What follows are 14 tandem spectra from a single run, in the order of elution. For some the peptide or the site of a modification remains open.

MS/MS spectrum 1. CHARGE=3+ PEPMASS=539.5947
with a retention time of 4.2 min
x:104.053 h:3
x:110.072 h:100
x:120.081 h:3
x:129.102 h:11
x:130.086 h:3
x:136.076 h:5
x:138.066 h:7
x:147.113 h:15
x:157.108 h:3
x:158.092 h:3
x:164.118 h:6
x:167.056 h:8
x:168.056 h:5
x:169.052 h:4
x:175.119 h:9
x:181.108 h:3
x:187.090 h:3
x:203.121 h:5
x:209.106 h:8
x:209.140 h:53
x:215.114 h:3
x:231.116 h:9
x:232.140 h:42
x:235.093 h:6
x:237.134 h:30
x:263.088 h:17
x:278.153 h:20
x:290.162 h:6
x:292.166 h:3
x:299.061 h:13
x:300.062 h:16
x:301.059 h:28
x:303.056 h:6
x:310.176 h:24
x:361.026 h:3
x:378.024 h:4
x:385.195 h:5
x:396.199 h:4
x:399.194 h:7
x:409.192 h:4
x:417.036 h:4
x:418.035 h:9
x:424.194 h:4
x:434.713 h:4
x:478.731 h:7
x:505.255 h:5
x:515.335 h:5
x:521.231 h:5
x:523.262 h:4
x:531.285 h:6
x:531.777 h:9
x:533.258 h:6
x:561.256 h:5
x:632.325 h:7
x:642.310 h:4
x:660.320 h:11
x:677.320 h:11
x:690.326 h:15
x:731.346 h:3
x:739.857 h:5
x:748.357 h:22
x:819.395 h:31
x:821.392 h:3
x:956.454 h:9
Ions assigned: 175.119 y1 +R, 232.140 y2 +G, 521.231 y5 +SSD, 677.320 y7 +GV, 748.357 y8 +A, 819.395 y9 +A, 956.454 y10 +H, 478.731 y10^2, 690.326 y15^2, 739.857 y16^2 +V, 237.134 b2 +HV, 523.262 b6, 660.320 b7 +H, 399.194 b8^2 +H, 434.713 b9^2 +A, 157.108 y1-H2O, 158.092 y1-NH3, 215.114 y2-NH3, 290.162 b3-H2O, 505.255 b6-H2O, 642.310 b7-H2O, 209.140 a2, 632.325 a7, 533.258 prec-H2O^3, 110.072 Imm-H
Proposed sequence: HVAAGSHHAAGVSSDGR at M+1
ID confidence: firm, 99%
Next best: none
From protein: Uncharacterized protein (CHLRE_10g440550v5, A0A2K3DAH4)
Species: Chlamydomonas reinhardtii

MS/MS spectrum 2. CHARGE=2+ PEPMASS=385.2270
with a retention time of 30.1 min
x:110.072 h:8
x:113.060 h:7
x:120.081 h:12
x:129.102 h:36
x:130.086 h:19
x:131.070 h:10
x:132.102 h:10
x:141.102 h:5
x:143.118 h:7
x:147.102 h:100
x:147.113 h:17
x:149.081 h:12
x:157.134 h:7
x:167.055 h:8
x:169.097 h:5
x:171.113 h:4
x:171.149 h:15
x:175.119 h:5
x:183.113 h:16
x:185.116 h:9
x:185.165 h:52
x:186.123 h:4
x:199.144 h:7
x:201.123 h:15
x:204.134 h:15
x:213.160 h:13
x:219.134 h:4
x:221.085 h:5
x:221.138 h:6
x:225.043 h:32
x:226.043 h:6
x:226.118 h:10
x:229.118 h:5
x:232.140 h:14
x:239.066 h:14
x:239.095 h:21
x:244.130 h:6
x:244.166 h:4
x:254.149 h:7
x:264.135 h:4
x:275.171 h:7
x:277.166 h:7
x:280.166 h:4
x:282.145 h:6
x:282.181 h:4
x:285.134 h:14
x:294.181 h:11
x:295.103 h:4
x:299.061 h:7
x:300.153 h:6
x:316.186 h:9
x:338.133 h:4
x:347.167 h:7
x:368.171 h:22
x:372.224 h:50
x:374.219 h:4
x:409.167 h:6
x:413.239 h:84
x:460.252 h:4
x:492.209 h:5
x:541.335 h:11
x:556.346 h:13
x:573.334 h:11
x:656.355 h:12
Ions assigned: 132.102 y1 +I, 219.134 y2 +S, 316.186 y3 +P, 413.239 y4 +P, 541.335 y5 +K, 656.355 y6 +D, 229.118 b2 +LD, 201.123 a2
Proposed sequence: LDKPPSI
ID confidence: tentative, 50%
Next best: LDKPPSL (tentative, 50%)

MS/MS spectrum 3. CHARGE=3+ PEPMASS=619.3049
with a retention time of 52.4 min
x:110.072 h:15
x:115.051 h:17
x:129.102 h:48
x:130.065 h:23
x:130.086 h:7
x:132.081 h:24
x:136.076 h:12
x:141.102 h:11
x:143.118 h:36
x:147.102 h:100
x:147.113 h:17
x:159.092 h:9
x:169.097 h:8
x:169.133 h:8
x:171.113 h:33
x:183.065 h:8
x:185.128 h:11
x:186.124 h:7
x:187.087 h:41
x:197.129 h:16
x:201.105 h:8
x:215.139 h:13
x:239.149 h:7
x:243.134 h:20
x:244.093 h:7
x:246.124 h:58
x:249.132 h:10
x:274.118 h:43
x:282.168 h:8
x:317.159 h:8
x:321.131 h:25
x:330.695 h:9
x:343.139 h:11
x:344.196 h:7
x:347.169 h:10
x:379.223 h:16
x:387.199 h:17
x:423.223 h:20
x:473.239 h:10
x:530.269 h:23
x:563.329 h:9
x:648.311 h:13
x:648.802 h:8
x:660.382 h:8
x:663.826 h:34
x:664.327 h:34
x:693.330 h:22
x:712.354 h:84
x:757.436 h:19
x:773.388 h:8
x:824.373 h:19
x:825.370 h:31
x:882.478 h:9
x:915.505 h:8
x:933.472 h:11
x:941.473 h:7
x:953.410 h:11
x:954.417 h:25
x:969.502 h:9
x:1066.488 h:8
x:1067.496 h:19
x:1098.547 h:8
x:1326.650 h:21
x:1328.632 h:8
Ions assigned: 147.113 y1 +K, 882.478 y7, 969.502 y8 +S, 1098.547 y9 +E, 1326.650 y11 +PM, 663.826 y11^2, 712.354 y12^2 +P, 274.118 b2 +SW, 129.102 y1-H2O, 130.086 y1-NH3, 343.139 b3-H2O, 246.124 a2, 159.092 Imm-W, 664.327 y11^2 13C
Proposed sequence: SWSAPPMESPRPEQQK at M+1
ID confidence: good, 90%
Next best: none
From protein: Uncharacterized protein (CHLRE_01g009850v5, A0A2K3E5B7)
Species: Chlamydomonas reinhardtii

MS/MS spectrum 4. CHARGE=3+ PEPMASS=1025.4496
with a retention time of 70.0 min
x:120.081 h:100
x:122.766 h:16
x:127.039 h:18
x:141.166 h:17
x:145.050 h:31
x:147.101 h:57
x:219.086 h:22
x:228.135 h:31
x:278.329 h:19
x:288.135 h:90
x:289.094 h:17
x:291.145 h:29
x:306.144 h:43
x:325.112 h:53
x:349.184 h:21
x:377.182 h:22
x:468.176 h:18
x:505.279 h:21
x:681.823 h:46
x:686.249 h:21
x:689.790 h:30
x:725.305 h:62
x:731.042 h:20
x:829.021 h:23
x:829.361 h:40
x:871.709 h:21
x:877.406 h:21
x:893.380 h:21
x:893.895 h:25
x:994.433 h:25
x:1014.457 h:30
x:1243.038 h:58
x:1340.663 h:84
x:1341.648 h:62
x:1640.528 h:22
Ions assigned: 994.433 y10, 893.380 y18^2, 1243.038 y25^2, 306.144 b3 +GTF, 377.182 b4 +A, 288.135 b3-H2O, 349.184 a4, 120.081 Imm-F
Proposed sequence: GTFAPDPGASVC(cam)QPC(cam)PAGTHAAATGSTGC(cam)NR at M+1
ID confidence: tentative, 60%
Next best: other (tentative, 40%)

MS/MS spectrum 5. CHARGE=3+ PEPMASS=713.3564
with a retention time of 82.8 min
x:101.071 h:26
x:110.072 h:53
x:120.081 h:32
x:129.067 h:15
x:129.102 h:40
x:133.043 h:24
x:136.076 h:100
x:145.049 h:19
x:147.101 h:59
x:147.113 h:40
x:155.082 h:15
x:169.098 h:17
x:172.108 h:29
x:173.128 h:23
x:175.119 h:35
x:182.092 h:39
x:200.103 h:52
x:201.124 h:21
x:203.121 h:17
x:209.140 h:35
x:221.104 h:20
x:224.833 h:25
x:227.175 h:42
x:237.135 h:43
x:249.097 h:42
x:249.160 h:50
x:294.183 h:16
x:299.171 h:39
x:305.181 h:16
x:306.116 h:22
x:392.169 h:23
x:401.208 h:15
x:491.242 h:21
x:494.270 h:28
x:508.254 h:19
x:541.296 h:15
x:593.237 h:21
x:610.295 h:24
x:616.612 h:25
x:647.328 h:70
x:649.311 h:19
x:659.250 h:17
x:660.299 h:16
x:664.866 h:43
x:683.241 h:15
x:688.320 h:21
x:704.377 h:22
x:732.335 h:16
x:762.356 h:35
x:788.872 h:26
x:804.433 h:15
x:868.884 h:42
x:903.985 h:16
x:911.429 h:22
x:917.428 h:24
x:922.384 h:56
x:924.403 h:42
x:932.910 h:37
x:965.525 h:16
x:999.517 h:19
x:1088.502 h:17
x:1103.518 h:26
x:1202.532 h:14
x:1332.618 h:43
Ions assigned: 175.119 y1 +R, 392.169 y3 +GC(cam), 491.242 y4 +V, 647.328 y6 +GV, 762.356 y7 +N(deam), 922.384 y8 +C(cam), 200.103 b2 +QA, 299.171 b3 +V, 911.429 y17-H2O^2, 182.092 b2-H2O, 999.517 b10-NH3, 101.071 a1, 172.108 a2, 508.254 int(PATHT), 110.072 Imm-H, 133.043 Imm-C(cam)
Proposed sequence: QAVPATHTPLTVC(cam)N(deam)GVVGC(cam)R
ID confidence: good, 90%
Next best: none
From protein: Intraflagellar transport protein 144 (IFT144, A9XPA7)
Species: Chlamydomonas reinhardtii

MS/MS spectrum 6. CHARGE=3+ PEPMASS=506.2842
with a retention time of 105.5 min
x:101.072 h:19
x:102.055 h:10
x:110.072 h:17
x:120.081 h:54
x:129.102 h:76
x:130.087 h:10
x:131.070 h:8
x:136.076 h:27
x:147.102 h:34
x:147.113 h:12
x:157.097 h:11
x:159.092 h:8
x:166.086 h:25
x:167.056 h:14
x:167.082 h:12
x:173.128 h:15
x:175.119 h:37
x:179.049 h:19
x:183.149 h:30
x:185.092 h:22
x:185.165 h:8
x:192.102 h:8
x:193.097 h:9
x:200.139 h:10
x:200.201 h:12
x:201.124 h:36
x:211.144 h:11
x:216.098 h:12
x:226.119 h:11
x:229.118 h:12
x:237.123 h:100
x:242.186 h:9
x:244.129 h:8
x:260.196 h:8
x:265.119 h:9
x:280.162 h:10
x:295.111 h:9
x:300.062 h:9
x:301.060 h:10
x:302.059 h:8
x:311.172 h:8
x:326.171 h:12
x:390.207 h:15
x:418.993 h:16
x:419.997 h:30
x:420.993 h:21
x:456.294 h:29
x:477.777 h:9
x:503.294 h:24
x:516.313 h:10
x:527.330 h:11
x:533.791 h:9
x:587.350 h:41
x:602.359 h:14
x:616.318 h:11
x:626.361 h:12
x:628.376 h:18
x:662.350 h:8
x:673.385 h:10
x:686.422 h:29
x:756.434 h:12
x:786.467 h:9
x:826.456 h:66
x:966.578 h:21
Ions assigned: 175.119 y1 +R, 616.318 y5, 826.456 y7 +PL, 477.777 y8^2 +K, 626.361 y11^2 +PSL, 265.119 b2 +TY, 662.350 b12-H2O^2, 237.123 a2, 136.076 Imm-Y, 159.092 Imm-W
Proposed sequence: TYPSLKPLGPWTR at M+1
ID confidence: fair, 70%
Next best: other (speculative, 30%)

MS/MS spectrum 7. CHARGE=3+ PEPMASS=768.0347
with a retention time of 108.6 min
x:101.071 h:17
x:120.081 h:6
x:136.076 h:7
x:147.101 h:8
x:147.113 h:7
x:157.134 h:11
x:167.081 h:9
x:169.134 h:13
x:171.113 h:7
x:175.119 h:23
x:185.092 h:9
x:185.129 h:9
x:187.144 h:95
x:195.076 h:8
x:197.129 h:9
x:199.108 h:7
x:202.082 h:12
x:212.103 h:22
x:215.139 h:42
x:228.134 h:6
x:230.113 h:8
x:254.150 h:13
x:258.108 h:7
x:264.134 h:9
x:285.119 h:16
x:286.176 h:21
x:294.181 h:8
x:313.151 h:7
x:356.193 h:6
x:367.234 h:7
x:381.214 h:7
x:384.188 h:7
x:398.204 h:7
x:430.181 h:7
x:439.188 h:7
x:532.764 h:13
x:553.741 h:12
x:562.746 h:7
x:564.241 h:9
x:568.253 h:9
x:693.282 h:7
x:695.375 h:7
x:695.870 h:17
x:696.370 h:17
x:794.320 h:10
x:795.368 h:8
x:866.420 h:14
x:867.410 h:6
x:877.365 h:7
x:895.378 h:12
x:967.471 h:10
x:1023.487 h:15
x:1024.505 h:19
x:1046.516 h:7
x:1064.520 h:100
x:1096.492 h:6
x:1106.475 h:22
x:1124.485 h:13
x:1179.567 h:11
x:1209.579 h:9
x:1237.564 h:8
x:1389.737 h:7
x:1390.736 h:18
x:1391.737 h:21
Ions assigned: 175.119 y1 +R, 568.253 y4 +MFD, 795.368 y6 +NI, 866.420 y7 +A, 967.471 y8 +T, 1064.520 y9 +P, 532.764 y9^2, 564.241 b4, 693.282 b5 +E, 794.320 b6 +T, 895.378 b7 +T, 1124.485 b9 +QT, 562.746 b9^2, 1237.564 b10 +L, 867.410 b15^2, 1046.516 y9-H2O, 877.365 b7-H2O, 439.188 b7-H2O^2, 1106.475 b9-H2O, 553.741 b9-H2O^2, 1096.492 a9, 1209.579 a10, 384.188 int(PTAN), 101.071 Imm-Q, 120.081 Imm-F, 136.076 Imm-Y
Proposed sequence: YREDETTQTLPTANIMFDR at M+1
ID confidence: firm, 99%
Next best: none
From protein: Flagellar radial spoke protein 3 (RSP3, P12759)
Species: Chlamydomonas reinhardtii

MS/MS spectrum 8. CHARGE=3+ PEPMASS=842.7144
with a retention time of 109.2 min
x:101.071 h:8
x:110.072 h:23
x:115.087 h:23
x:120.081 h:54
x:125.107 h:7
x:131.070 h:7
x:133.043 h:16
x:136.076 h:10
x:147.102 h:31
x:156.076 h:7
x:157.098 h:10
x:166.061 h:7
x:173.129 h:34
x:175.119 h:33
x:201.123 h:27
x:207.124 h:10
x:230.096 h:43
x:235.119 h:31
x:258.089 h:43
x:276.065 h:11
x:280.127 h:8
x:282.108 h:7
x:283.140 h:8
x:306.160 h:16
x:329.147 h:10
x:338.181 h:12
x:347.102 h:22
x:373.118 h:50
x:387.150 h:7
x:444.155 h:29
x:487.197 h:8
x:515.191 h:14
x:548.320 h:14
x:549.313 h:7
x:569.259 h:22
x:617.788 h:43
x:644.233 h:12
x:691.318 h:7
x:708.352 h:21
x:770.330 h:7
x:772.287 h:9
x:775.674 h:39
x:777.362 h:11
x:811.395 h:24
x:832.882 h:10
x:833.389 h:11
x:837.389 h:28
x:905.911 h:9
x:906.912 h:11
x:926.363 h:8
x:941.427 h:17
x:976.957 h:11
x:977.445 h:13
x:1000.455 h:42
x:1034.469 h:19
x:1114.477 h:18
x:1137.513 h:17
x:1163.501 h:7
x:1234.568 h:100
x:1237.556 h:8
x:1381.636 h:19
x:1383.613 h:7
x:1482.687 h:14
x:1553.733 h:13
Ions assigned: 175.119 y1 +R, 338.181 y2 +Y, 548.320 y4 +PL, 708.352 y5 +C(cam), 837.389 y6 +E, 1000.455 y7 +Y, 1137.513 y8 +H, 569.259 y8^2, 1234.568 y9 +P, 617.788 y9^2, 1381.636 y10 +F, 691.318 y10^2, 1482.687 y11 +T, 1553.733 y12 +A, 777.362 y12^2, 905.911 y14^2 +EQ, 941.427 y15^2 +A, 976.957 y16^2 +A, 1034.469 y17^2 +D, 1114.477 y18^2 +C(cam), 775.674 y19^3 +P, 201.123 b2 +LS, 832.882 y13-NH3^2, 173.129 a2, 207.124 int(PH-CO), 230.096 int(PC(cam)-CO), 235.119 int(PH), 258.089 int(PC(cam)), 276.065 int(C(cam)D), 329.147 int(AEQ), 347.102 int(C(cam)DA), 373.118 int(PC(cam)D), 387.150 int(DAAE), 444.155 int(PC(cam)DA), 515.191 int(PC(cam)DAA), 644.233 int(PC(cam)DAAE), 101.071 Imm-Q, 110.072 Imm-H, 120.081 Imm-F, 133.043 Imm-C(cam), 136.076 Imm-Y, 833.389 y13-NH3^2 13C
Proposed sequence: LSPC(cam)DAAEQATFPHYEC(cam)PLYR at M+1
ID confidence: firm, 99%
Next best: none
From protein: Dynein axonemal heavy chain 7 (CHLRE_05g244250v5, A0A2K3DSC5)
Species: Chlamydomonas reinhardtii

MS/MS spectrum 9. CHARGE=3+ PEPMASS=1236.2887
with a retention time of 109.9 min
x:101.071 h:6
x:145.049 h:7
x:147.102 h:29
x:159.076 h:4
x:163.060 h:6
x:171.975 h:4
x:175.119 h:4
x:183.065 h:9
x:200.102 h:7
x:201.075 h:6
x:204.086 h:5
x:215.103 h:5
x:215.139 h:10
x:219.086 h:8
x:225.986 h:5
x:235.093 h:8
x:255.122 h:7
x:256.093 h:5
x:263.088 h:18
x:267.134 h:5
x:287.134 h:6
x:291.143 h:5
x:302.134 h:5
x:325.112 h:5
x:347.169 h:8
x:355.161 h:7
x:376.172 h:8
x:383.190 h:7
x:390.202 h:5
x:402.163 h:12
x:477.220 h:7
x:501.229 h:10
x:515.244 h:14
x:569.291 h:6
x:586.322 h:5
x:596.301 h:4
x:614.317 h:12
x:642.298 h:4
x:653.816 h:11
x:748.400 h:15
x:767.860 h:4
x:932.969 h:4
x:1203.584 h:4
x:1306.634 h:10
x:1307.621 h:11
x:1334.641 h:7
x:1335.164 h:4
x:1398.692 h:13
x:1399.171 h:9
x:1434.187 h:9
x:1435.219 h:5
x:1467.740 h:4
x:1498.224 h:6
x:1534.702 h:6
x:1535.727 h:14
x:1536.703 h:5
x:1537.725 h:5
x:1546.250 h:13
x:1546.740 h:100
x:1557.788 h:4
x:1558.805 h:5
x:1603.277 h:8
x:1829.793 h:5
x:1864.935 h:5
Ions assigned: 175.119 y1 +R, 390.202 y3 +SQ, 748.400 y7, 1306.634 y13, 653.816 y13^2, 1534.702 y15 +PM, 767.860 y15^2, 1334.641 y27^2, 1398.692 y29^2 +GA, 1434.187 y30^2 +A, 1498.224 y32^2 +GA, 1546.740 y33^2 +P, 1603.277 y34^2 +L, 215.103 b2 +VD, 302.134 b3 +S, 501.229 b5 +AQ, 614.317 b6 +L, 1467.740 b16, 1537.725 y33-H2O^2, 355.161 b4-H2O, 596.301 b6-H2O, 586.322 a6, 159.076 int(SA), 200.102 int(AQ), 287.134 int(SAQ), 402.163 int(DSAQ), 101.071 Imm-Q
Proposed sequence: VDSAQLPGAAGASN(deam)ARPPTAAGPIPMPASSTDSSALSQR at M+1
ID confidence: good, 90%
Next best: none
From protein: Uncharacterized protein (CHLRE_03g144584v5, A0A2K3DV81)
Species: Chlamydomonas reinhardtii

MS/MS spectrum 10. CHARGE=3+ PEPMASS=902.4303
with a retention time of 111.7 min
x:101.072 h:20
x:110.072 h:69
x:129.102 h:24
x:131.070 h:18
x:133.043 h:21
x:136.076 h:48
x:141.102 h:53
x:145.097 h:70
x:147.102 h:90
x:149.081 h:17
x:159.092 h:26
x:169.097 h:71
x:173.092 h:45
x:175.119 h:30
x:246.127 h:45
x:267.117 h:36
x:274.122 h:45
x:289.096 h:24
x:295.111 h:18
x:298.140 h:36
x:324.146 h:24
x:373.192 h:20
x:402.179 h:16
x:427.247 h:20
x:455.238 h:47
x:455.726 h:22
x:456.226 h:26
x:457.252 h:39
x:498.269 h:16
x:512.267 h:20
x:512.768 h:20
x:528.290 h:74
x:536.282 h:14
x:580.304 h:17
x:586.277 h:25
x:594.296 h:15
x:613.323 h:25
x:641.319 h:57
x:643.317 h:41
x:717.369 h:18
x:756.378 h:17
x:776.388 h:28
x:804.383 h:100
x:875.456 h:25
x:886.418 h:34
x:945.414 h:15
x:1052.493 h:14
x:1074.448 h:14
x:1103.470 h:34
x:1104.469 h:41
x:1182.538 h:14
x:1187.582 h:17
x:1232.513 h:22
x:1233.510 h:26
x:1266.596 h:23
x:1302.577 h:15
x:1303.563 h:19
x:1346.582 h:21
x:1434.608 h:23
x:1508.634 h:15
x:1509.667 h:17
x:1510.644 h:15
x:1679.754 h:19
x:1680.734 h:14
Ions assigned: 175.119 y1 +R, 457.252 y4 +GPQ, 528.290 y5 +A, 643.317 y6 +D, 886.418 y8 +GW, 1103.470 y10 +GC(cam), 1232.513 y11 +E, 173.092 b2 +TA, 145.097 a2, 298.140 int(PAE), 101.072 Imm-Q, 110.072 Imm-H, 133.043 Imm-C(cam), 136.076 Imm-Y, 159.092 Imm-W, 1104.469 y10 13C, 1233.510 y11 13C
Proposed sequence: TAPAEGVYVHGLYLEGC(cam)GWDAGPQR at M+2
ID confidence: good, 90%
Next best: none
From protein: AAA+ ATPase domain-containing protein (CHLRE_16g685450v5, A0A2K3CUR8)
Species: Chlamydomonas reinhardtii

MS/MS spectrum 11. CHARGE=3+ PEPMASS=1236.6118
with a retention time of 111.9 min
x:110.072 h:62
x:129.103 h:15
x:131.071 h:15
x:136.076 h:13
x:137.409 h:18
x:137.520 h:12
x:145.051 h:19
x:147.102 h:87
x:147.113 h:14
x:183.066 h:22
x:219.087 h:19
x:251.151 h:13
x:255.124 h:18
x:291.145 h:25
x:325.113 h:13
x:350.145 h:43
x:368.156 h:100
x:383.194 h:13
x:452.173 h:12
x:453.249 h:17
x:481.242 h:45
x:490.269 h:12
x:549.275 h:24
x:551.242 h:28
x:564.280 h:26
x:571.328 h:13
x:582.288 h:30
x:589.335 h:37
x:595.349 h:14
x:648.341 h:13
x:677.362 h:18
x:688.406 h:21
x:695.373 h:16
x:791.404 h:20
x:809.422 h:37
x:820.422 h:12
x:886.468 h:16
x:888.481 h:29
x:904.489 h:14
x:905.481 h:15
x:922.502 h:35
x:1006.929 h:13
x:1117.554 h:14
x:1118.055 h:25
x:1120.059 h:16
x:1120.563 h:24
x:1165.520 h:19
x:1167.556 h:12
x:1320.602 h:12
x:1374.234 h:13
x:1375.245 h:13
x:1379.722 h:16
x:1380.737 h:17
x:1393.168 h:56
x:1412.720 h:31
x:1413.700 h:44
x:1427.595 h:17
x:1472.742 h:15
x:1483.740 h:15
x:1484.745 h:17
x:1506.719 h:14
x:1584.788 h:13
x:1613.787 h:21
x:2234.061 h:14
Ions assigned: 147.113 y1 +K, 595.349 y5, 886.468 y7 +YQ, 1412.720 y13, 1483.740 y14 +A, 1584.788 y15 +T, 2234.061 y21, 1117.554 y21^2, 368.156 b3 +ETH, 481.242 b4 +I, 582.288 b5 +T, 695.373 b6 +L, 809.422 b7 +N, 922.502 b8 +I, 1472.742 b13, 129.103 y1-H2O, 350.145 b3-H2O, 564.280 b5-H2O, 677.362 b6-H2O, 791.404 b7-H2O, 904.489 b8-H2O, 905.481 b8-NH3, 453.249 a4, 251.151 int(HI), 452.173 int(PGC(cam)H), 551.242 int(PGC(cam)HV), 110.072 Imm-H, 136.076 Imm-Y, 1118.055 y21^2 13C, 1484.745 y14 13C
Proposed sequence: ETHITLNIPGC(cam)HVPWASAHTAPSEGGVYQYSVVK at M+2
ID confidence: fair, 75%
Next best: ETHITLNIPGC(cam)HVPWASAHTAPSEGGVYQ(deam)YSVVK at M+1 (speculative, 15%)

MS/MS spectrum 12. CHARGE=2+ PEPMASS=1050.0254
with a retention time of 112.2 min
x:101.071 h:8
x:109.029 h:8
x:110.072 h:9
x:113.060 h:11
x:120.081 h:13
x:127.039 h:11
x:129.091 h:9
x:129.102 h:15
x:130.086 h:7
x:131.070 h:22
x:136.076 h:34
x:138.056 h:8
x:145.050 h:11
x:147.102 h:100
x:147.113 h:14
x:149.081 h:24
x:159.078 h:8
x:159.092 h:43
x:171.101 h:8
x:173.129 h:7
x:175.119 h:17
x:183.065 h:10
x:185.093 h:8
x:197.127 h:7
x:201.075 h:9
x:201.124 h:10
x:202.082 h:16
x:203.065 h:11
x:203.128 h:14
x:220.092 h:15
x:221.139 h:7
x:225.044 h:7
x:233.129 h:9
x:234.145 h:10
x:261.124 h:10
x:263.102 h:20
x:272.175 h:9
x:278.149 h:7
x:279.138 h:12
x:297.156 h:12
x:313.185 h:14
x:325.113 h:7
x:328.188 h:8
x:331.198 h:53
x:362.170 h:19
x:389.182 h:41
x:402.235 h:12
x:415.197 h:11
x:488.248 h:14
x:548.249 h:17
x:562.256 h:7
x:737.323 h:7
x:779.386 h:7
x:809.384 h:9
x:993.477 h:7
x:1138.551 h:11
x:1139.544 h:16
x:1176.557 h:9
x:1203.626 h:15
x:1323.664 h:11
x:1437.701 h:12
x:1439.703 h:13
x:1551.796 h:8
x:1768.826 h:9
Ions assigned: 147.113 y1 +K, 234.145 y2 +S, 331.198 y3 +P, 402.235 y4 +A, 1138.551 y12, 1437.701 y15 +DAL, 263.102 b2 +FD, 362.170 b3 +V, 548.249 b4 +W, 129.102 y1-H2O, 130.086 y1-NH3, 313.185 y3-H2O, 415.197 int(WLD), 101.071 Imm-Q, 110.072 Imm-H, 120.081 Imm-F, 159.092 Imm-W
Proposed sequence: FDVWLDALSGNHQAAAAPSK at M+1
ID confidence: tentative, 60%
Next best: FDVWLDALSGN(deam)HQAAAAPSK (speculative, 20%); FDVWLDALSGNHQ(deam)AAAAPSK (speculative, 5%)
From protein: Uncharacterized protein (CHLRE_01g009850v5, A0A2K3E5B7)
Species: Chlamydomonas reinhardtii

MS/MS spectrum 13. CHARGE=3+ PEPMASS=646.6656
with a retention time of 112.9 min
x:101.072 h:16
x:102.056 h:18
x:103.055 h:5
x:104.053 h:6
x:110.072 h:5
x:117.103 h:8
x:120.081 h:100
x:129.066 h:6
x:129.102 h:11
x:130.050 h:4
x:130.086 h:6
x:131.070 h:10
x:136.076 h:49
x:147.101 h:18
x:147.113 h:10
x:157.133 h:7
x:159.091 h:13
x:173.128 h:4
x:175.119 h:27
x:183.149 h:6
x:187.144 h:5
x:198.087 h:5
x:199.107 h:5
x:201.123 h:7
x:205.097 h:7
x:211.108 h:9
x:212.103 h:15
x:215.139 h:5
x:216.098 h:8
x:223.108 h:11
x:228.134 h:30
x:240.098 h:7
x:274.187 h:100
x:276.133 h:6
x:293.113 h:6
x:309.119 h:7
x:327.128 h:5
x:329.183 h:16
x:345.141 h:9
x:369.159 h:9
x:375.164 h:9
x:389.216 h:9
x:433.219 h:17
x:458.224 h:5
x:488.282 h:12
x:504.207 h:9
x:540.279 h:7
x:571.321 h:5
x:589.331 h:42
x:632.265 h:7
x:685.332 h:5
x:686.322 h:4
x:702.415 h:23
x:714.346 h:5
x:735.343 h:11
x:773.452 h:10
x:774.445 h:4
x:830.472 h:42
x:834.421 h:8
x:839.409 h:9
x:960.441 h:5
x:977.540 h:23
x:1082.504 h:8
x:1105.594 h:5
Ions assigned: 175.119 y1 +R, 274.187 y2 +V, 389.216 y3 +D, 488.282 y4 +V, 589.331 y5 +T, 702.415 y6 +L, 773.452 y7 +A, 830.472 y8 +G, 977.540 y9 +F, 1105.594 y10 +Q, 228.134 b2 +VQ, 329.183 b3 +T, 540.279 b5 +PN, 960.441 b8 +YEQ, 571.321 y5-H2O, 211.108 b2-NH3, 685.332 b6-H2O, 686.322 b6-NH3, 129.066 int(GA), 173.128 int(TV-CO), 187.144 int(LT-CO), 199.107 int(TP), 201.123 int(TV), 205.097 int(FG), 212.103 int(PN), 215.139 int(LT), 276.133 int(QF), 293.113 int(YE), 375.164 int(PNY), 504.207 int(PNYE), 632.265 int(PNYEQ), 101.072 Imm-Q, 102.056 Imm-E, 120.081 Imm-F, 136.076 Imm-Y
Proposed sequence: VQTPNYEQFGALTVDVR at M+1
ID confidence: firm, 99%
Next best: none

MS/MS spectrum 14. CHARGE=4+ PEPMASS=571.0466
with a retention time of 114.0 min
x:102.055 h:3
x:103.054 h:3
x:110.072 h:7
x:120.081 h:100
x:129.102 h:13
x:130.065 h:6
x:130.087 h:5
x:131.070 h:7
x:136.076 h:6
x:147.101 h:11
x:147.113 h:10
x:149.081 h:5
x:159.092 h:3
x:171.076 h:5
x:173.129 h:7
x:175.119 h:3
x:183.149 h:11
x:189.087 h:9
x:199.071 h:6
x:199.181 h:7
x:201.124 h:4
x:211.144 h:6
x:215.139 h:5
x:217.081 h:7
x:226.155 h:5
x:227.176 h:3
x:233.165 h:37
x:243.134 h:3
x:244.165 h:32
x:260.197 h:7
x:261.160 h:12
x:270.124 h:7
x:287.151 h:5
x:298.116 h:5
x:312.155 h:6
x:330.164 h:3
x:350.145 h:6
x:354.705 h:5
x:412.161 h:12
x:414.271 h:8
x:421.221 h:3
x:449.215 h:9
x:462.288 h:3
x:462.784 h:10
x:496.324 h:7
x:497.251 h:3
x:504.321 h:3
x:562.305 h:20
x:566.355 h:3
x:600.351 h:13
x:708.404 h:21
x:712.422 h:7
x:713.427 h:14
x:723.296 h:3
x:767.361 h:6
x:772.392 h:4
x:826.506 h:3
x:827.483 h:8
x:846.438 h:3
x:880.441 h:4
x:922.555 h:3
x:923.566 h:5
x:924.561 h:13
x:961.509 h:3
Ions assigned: 147.113 y1 +K, 260.197 y2 +I, 496.324 y4 +HV, 708.404 y6 +PD, 354.705 y6^2, 772.392 y13^2, 261.160 b2 +FL, 129.102 y1-H2O, 130.087 y1-NH3, 233.165 a2, 312.155 int(LES-H2O), 330.164 int(LES), 350.145 int(PDH), 449.215 int(PDHV), 102.055 Imm-E, 110.072 Imm-H, 120.081 Imm-F, 136.076 Imm-Y
Proposed sequence: FLESLFSYDKDNIPDHVIK at M+1
ID confidence: good, 90%
Next best: none
From protein: Uncharacterized protein (CHLRE_09g392282v5, A0A2K3DE97)
Species: Chlamydomonas reinhardtii

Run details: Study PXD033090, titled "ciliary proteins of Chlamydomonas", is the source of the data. organism=Chlamydomonas reinhardtii. Experimental condition: strain: 21gr (CC-1690, mt+); genotype: wild type; material: cilia. Proteolysis: trypsin. For these measurements the instrument was Q Exactive HF and fragmentation was done by HCD.